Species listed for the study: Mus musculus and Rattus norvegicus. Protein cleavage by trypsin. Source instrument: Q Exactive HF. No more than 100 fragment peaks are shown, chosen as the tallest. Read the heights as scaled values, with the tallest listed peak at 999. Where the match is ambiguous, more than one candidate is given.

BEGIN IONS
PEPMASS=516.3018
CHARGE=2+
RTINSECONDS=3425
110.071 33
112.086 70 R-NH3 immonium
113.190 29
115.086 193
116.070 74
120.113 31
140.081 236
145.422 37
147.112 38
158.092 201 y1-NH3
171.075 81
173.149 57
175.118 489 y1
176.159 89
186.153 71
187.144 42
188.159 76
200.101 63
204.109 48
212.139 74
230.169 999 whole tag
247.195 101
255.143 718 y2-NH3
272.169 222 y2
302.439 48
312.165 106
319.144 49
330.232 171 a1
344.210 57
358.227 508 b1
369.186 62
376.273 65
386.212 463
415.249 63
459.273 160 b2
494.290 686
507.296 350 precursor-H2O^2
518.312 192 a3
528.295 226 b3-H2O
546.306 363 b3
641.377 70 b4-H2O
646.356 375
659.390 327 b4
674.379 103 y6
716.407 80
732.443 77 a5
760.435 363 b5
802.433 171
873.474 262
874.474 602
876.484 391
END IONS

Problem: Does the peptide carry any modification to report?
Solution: Yes, this peptide has a TMT 6/10/11-plex tag on the N-terminus.

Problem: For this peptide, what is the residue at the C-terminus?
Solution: Arginine, R.

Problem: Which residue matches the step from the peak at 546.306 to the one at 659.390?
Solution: Gap: 113.084 | Match: leucine or isoleucine (L/I) | Residue mass: 113.084

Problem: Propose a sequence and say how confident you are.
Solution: (+229.16)-QTSLTPR
Conf.: confident
Also possible: none close

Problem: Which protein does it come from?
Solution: ATP-dependent clpX-like chaperone, mitochondrial (Clpx, Q9JHS4, Mus musculus), residues 219 to 225; the same sequence is also encoded elsewhere (other genes: 1).

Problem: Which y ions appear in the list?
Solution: y1, y2 and y6.

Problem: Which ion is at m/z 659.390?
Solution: The peak at m/z 659.390 is the ion b4, which here means the first 4 residues (QTSL), charge 1+.